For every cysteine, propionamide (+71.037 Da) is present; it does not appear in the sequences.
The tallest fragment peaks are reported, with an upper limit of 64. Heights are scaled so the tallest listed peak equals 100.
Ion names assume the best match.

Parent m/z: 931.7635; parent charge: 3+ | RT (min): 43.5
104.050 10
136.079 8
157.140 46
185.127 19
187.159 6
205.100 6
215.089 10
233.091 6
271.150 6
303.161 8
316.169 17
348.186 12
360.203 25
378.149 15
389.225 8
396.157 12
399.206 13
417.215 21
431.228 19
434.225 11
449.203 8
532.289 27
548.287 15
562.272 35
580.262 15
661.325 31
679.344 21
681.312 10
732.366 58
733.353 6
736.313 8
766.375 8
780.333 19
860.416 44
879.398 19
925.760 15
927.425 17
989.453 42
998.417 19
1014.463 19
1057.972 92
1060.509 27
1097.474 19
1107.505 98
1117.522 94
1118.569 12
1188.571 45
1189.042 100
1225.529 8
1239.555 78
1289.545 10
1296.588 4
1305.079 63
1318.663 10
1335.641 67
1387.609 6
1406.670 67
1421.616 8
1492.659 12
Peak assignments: 104.050 is Imm-M | 136.079 is Imm-Y | 185.127 is b2+ | 271.150 is y2-H2O+ | 316.169 is b3+ | 360.203 is y3+ | 378.149 is internal MTY-H2O | 396.157 is internal MTY | 399.206 is b4-H2O+ | 417.215 is b4+ | 431.228 is y4+ | 532.289 is y5+ | 562.272 is b5-H2O+ | 661.325 is y6+ | 679.344 is b6+ | 732.366 is y7+ | 766.375 is b7+ | 860.416 is y8+ | 925.760 is prec-H2O+++ | 927.425 is y17++ | 989.453 is y9+ | 1014.463 is y18++ | 1057.972 is y19++ | 1060.509 is y10+ | 1107.505 is y20++ | 1117.522 is y11+ | 1188.571 is y12+ | 1189.042 is y21++ | 1239.555 is y22++ | 1296.588 is y23-NH3++ | 1305.079 is y23++ | 1335.641 is y13+ | 1387.609 is b11+ | 1406.670 is y14+
First choice: AIMTYVSCFYHAFAGAEQAETAANR
Probability: 99%
Modifications: only the fixed ones
Molecular formula: C123H181N33O38S2
Share of listed intensity explained: 79%
Backbone bonds with an ion: 19 of 24
Precursor neutral mass: 2792.269 Da
Order taken from the database: A1-I2, F9-H11, A23-R25

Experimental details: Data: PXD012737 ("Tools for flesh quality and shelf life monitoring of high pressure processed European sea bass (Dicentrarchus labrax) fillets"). Derived from Dicentrarchus labrax. Myofibrillar (Tris/DTT/SDS) or sarcoplasmic (Tris) muscle extracts, acrylamide alkylation, short-GeLC in-gel trypsin digestion, C18 cleanup; nanoLC ChromXP C18 45 min gradient, TripleTOF 5600, IDA library of pooled mixture then SWATH per pool. Sample conditions: run type: pooled QC. Proteolytic enzyme: trypsin. Recorded on TripleTOF 5600.